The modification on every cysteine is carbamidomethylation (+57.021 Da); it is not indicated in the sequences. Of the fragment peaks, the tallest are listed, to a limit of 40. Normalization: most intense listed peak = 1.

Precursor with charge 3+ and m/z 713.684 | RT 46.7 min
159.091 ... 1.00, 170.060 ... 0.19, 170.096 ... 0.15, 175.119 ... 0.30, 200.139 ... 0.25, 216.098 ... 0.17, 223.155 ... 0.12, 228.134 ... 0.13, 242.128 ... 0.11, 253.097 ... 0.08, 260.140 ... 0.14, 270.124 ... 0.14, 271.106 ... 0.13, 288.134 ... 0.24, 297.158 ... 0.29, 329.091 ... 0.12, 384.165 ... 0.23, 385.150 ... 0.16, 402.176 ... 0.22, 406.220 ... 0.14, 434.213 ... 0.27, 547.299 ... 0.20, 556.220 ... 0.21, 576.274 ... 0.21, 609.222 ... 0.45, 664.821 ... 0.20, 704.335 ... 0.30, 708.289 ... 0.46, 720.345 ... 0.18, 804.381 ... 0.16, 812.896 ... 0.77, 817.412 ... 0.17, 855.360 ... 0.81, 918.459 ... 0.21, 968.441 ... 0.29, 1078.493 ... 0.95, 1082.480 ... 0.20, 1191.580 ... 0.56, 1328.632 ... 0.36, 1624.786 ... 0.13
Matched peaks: 175.12 is y1 +R, 576.27 is y5, 704.34 is y6 +Q, 817.41 is y7 +I, 918.46 is y8 +T, 1078.49 is y9 +C, 1191.58 is y10 +I, 1328.63 is y11 +H, 664.82 is y11 2+, 1624.79 is y14 +PAQ, 812.90 is y14 2+, 288.13 is b2 +WT, 402.18 is b3 +N, 720.35 is y12-NH3 2+, 804.38 is y14-NH3 2+, 270.12 is b2-H2O, 384.17 is b3-H2O, 385.15 is b3-NH3, 260.14 is a2, 200.14 is internal-NI-CO, 216.10 is internal-TN, 228.13 is internal-NI, 297.16 is internal-PAQ, 434.21 is internal-PAQH, 547.30 is internal-PAQHI, 159.09 is immonium W
Likeliest peptide: WTNIPAQHICTIQSENAR
ID confidence: very strong, 99%
Also possible: none in contention
Mods: only the fixed ones; Elemental formula: C91H143N29O29S; Explained intensity: 70%; Bond coverage: 11 of 17; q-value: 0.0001; Source protein: P/Homo B domain-containing protein (DPMN_111479, A0A9D4KDZ7); Species: Dreissena polymorpha; Neutral mass: 2138.030 Da

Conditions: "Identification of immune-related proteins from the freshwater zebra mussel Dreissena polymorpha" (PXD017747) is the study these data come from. Sample from Dreissena polymorpha. The study looks for immune proteins of the zebra mussel Dreissena polymorpha by exposing pooled hemolymph ex vivo for 4 h to the protozoan Cryptosporidium parvum or to RNA poly I:C (a virus mimic), against unexposed controls. Hemocytes and plasma were analysed separately by label-free shotgun proteomics, with five replicates per condition and compartment. Protein digestion was performed with trypsin. Analysis was carried out on Q Exactive HF.